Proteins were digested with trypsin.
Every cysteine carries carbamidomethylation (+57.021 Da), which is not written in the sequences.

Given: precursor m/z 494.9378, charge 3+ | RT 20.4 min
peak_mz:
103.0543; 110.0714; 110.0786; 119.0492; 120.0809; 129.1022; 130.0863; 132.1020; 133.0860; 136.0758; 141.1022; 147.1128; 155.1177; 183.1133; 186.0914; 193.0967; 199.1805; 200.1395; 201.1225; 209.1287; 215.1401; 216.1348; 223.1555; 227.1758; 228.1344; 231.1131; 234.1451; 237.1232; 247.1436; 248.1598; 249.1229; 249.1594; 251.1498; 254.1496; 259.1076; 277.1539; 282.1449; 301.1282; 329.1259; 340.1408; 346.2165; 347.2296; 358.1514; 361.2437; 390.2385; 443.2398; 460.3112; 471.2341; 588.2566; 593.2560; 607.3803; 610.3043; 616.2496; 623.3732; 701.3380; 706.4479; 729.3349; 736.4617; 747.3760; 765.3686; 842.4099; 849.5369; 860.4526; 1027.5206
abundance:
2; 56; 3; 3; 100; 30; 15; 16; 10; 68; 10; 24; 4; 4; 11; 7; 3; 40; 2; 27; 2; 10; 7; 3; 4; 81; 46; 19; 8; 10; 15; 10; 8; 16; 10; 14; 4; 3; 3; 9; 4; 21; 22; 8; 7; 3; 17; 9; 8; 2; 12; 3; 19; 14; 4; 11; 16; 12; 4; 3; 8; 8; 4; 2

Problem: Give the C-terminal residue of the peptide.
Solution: Lysine, i.e. K.

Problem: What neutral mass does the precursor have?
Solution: With 1.00728 as the proton mass, (m/z − 1.00728) × 3 = 1481.792 Da.

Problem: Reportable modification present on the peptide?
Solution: No.

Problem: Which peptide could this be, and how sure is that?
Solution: EFGYHIIYLISK
Est. probability: 0.99

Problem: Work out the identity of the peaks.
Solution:
ion	m/z
imm H	110.0714
imm F	120.0809
y1-H2O	129.1022
y1-NH3	130.0863
imm Y	136.0758
y1	147.1128
int. IS-H2O	183.1133
int. II-CO	199.1805
int. IS	201.1225
y2-H2O	216.1348
int. HI-CO	223.1555
int. II	227.1758
y2	234.1451
a2	249.1229
int. IY-CO	249.1594
int. HI	251.1498
b2-H2O	259.1076
int. IY	277.1539
int. YH	301.1282
y3	347.2296
int. GYH	358.1514
int. IIY	390.2385
y4	460.3112
int. GYHI	471.2341
b5-H2O	616.2496
y5	623.3732
b6-H2O	729.3349
y6	736.4617
b7-H2O	842.4099
y7	849.5369